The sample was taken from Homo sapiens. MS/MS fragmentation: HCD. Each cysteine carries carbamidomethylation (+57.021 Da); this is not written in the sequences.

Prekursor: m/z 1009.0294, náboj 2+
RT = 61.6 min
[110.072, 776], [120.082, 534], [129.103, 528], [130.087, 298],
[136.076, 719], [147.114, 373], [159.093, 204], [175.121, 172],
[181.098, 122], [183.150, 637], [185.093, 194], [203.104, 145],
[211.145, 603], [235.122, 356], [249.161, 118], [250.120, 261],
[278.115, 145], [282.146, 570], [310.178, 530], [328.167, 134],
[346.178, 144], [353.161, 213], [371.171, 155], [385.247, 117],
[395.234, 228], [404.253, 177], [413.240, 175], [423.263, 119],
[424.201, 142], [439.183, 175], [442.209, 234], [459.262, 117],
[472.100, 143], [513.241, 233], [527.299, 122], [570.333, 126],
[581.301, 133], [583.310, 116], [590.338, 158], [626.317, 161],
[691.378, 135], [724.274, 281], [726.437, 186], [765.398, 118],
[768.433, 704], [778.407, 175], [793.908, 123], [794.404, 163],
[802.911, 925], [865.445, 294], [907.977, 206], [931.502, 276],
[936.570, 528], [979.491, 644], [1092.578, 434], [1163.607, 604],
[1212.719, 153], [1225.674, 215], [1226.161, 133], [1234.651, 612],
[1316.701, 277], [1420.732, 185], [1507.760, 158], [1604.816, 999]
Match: TTPLPSWAALNSSTWGSLK - 0.99
Elemental formula: C92H141N23O28; Calculated mass: 2016.0316 Da; Precursor mass error: +6.2 ppm; Source protein: Sorting nexin-8 (SNX8, Q9Y5X2); Taxon: Homo sapiens; Neutral mass: 2016.044 Da
Assigned peaks:
- y1, 147.114
- y4, 404.253
- y5, 590.338
- y6, 691.378
- y7, 778.407
- y8, 865.445
- y9, 979.491
- y10, 1092.578
- y11, 1163.607
- y12, 1234.651
- y13, 1420.732
- y14, 1507.760
- y15, 1604.816
- y15++, 802.911
- y17++, 907.977
- b2, 203.104
- b4, 413.240
- y1-H2O, 129.103
- y1-NH3, 130.087
- y15-H2O++, 793.908
- y15-NH3++, 794.404
- b2-H2O, 185.093
- b3-H2O, 282.146
- b4-H2O, 395.234
- b7-H2O, 765.398
- a4, 385.247
- internal PL-CO, 183.150
- internal PL, 211.145
- internal PSW-H2O, 353.161
- internal PSW, 371.171
- internal PSWA, 442.209
- imm. W, 159.093